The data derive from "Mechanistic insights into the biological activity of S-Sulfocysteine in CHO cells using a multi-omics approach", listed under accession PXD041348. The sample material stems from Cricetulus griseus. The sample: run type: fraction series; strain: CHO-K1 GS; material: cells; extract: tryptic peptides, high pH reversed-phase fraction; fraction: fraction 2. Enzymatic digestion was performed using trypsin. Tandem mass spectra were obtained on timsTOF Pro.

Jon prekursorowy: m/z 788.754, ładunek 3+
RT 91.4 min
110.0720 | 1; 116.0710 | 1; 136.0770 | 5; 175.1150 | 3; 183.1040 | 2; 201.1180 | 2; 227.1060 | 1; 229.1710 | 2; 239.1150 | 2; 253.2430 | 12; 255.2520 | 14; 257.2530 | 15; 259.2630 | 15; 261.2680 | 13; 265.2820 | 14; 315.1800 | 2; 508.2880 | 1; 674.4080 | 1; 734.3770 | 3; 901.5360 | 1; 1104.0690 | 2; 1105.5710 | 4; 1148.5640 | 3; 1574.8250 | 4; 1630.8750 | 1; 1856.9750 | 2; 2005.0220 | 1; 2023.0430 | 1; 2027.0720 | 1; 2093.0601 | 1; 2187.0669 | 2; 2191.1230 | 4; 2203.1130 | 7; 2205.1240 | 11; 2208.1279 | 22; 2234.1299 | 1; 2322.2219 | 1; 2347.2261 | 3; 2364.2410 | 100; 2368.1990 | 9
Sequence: [TMTpro]-QQLQVISDREEPEVAYR (prob. 0.90)
Modifications: a TMTpro tag on the N-terminus
Measured neutral mass: 2363.240 Da
Order not fixed by the main ion series: Q1-L3, Q4-V5, I6-D8, R9-E11, P12-E13, V14-A15, Y16-R17
Fragment matches: 2364.2410: precursor | 136.0770: imm Y | 1148.5640: y(9) | 734.3770: y(6) | 1856.9750: b(13) | 1630.8750: b(11) | 901.5360: b(5) | 508.2880: y(4) | 674.4080: b(3) | 2027.0720: b(15)